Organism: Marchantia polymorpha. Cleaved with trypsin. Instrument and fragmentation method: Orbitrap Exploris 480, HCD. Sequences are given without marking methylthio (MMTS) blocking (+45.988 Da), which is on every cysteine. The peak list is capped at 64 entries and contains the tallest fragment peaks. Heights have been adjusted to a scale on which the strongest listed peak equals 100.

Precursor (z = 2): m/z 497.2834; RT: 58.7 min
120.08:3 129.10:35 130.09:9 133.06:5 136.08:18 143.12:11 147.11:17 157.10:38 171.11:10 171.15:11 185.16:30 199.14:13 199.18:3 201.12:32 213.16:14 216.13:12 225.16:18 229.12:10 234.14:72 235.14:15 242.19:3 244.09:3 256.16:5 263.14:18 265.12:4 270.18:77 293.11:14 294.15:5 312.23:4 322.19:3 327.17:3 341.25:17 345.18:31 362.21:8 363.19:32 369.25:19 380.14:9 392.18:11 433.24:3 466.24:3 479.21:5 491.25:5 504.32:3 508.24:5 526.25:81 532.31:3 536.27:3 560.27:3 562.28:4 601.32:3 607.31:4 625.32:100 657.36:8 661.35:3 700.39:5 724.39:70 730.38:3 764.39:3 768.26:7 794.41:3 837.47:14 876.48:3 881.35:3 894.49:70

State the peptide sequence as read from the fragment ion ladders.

Neutral mass 992.552 Da (precursor m/z 497.2834, 2+).

y series, C-terminal end first, starting from the mass of water plus a proton (19.018):
y1 147.11: +128.09 = K
y2 234.14: +87.03 = S
y3 363.19: +129.05 = E
y4 526.25: +163.06 = Y
y5 625.32: +99.07 = V
y6 724.39: +99.07 = V
y7 837.47: +113.08 = L/I
y8 894.49: +57.02 = G
Between the last y ion and the whole peptide (MH+): 99.07 = V

Reading the b ions from the N-terminus, with a proton (1.007) as the start:
b? 157.10: +156.09 = a gap that fits R, or G + V (order open)
b? 270.18: +113.08 = L/I
b? 369.25: +99.07 = V

The match is the peptide VGLVVYESK. Its calculated mass is 992.554 Da. Telling L from I takes more than these masses.

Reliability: very strong, 99%
What each peak is:
147.11  y(1) +K
234.14  y(2) +S
363.19  y(3) +E
526.25  y(4) +Y
625.32  y(5) +V
724.39  y(6) +V
837.47  y(7) +L
894.49  y(8) +G
157.10  b(2) +VG
270.18  b(3) +L
369.25  b(4) +V
130.09  y(1)-NH3
216.13  y(2)-H2O
345.18  y(3)-H2O
508.24  y(4)-H2O
607.31  y(5)-H2O
876.48  y(8)-H2O
129.10  a(2)
242.19  a(3)
341.25  a(4)
143.12  int(GL-CO)
171.11  int(GL)
171.15  int(VV-CO)
185.16  int(LV-CO)
199.14  int(VV)
213.16  int(LV)
235.14  int(VY-CO)
263.14  int(VY)
265.12  int(YE-CO)
293.11  int(YE)
312.23  int(LVV)
362.21  int(VVY)
380.14  int(YES)
392.18  int(VYE)
479.21  int(VYES)
491.25  int(VVYE)
136.08  immonium Y